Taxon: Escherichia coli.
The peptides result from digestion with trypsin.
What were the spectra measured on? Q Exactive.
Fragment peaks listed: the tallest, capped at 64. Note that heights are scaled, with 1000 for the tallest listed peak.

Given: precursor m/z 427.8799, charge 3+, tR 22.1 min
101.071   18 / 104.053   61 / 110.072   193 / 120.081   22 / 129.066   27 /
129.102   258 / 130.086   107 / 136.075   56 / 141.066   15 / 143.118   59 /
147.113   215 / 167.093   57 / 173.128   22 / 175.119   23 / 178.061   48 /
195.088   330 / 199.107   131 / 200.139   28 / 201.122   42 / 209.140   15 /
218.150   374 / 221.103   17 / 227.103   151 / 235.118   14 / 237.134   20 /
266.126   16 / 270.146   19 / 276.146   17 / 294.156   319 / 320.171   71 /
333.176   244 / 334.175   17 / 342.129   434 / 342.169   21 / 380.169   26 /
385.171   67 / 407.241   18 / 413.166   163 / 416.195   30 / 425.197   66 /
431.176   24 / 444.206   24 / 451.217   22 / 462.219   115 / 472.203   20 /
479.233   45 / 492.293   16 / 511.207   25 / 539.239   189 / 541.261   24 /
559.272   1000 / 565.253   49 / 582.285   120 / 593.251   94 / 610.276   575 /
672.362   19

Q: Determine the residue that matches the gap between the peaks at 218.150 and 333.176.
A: The step is 115.026; aspartate (D) has residue mass 115.027 and matches it.

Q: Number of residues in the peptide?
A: A total of 12 residues.

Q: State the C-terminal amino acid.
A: Lysine, K.

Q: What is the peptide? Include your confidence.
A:
* GHVMNALPEDAK - 0.99

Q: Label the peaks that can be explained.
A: 147.113: y1, 218.150: y2, 333.176: y3, 167.093: y3++, 462.219: y4, 559.272: y5, 672.362: y6, 195.088: b2, 294.156: b3, 425.197: b4, 539.239: b5, 610.276: b6, 129.102: y1-H2O, 130.086: y1-NH3, 200.139: y2-H2O, 201.122: y2-NH3, 444.206: y4-H2O, 541.261: y5-H2O, 276.146: b3-H2O, 593.251: b6-NH3, 582.285: a6, 199.107: PE-CO internal, 209.140: HV-CO internal, 227.103: PE internal, 237.134: HV internal, 342.129: PED internal, 413.166: PEDA internal, 416.195: VMNA internal, 104.053: immonium M, 110.072: immonium H